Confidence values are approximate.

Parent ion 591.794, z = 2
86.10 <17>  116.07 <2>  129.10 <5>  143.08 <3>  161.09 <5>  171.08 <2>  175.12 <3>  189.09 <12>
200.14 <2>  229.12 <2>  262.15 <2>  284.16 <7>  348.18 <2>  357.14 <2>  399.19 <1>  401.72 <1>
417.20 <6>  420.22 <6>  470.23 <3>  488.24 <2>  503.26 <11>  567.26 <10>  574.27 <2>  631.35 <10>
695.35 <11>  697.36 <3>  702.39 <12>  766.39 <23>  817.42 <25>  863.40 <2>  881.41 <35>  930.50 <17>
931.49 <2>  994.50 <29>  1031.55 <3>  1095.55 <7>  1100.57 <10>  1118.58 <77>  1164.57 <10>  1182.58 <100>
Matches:
- STIDAKM[Oxidation]ASSR, near certain, 99%
Mods: oxidation on M7
Calculated mass: 1181.5710 Da
Share of listed intensity explained: 75%
Backbone bonds with an ion: 9 of 10
Observed mass: 1181.573 Da
Stretches of unproven order: A8-S9
Interpreted peaks:
1182.58: parent
881.41: y8
994.50: y9
817.42: y8-CH4SO
766.39: y7
86.10: L/I immonium
930.50: y9-CH4SO
189.09: b2
702.39: y7-CH4SO
695.35: y6
503.26: y5-CH4SO
567.26: y5
631.35: y6-CH4SO
1095.55: y10
284.16: b3-H2O
420.22: y4
417.20: b4
161.09: a2
1031.55: y10-CH4SO
175.12: y1
470.23: b5-H2O
488.24: b5
348.18: y6^2
171.08: b2-H2O
262.15: y2
863.40: y8-H2O
399.19: b4-H2O

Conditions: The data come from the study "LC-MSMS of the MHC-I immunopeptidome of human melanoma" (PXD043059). The sample comes from Homo sapiens. Sample conditions: extract: MHC class I immunoprecipitated peptides. Protease: none. The measurements were made on orbitrap.